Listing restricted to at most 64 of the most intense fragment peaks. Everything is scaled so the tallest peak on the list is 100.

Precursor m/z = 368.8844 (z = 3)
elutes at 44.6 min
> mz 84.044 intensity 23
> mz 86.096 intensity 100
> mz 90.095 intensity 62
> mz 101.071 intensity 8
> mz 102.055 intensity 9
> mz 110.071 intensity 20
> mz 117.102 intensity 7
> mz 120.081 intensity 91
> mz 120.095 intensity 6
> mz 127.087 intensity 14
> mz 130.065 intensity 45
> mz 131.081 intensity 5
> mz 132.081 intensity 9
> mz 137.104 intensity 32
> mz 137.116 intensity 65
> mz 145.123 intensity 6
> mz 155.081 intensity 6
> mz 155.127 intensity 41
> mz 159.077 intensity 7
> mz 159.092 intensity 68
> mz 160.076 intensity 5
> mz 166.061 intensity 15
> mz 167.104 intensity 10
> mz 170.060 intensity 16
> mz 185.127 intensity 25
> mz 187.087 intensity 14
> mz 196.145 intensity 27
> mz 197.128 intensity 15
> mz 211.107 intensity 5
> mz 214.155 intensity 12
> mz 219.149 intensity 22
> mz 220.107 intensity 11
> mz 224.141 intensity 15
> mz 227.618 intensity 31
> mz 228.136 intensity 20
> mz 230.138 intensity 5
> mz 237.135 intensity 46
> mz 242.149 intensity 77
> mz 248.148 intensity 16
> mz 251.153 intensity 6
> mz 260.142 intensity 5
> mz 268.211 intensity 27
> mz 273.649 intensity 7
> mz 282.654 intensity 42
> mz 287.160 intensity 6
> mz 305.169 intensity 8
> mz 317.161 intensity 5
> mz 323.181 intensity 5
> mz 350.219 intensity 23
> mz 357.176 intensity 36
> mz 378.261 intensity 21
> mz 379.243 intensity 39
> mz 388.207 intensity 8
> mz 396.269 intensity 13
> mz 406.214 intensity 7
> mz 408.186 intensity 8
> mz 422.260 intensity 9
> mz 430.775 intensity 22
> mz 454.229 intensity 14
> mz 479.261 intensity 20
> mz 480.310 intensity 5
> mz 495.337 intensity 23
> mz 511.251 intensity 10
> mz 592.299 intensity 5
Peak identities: y1 155.127, y2 268.211, y3 396.269, y4 495.337, b3 323.181, y1-H2O 137.116, y3-H2O 378.261, y3-NH3 379.243, b2-H2O 248.148, b3-H2O 305.169, b4-H2O 406.214, b5-H2O 592.299, a1 102.055, imm E-H2O 84.044, imm L/I 86.096, imm Q 101.071, imm W 159.092
Match: EK(+8)GTWVQLK(+8), 99%
Precursor error: +0.3 ppm
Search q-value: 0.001
Protein: Large ribosomal subunit protein eL21 (RPL21, P46778)
Residues: 121-129

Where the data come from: The sample analysed here came from Homo sapiens. Conditions of this sample: strain: HEK293; material: cells; extract: streptavidin pulldown; silac mix: light naive cells vs heavy SBP-tagged eIF4A1-expressing cells. Protein cleavage by trypsin. Data were collected on Q Exactive.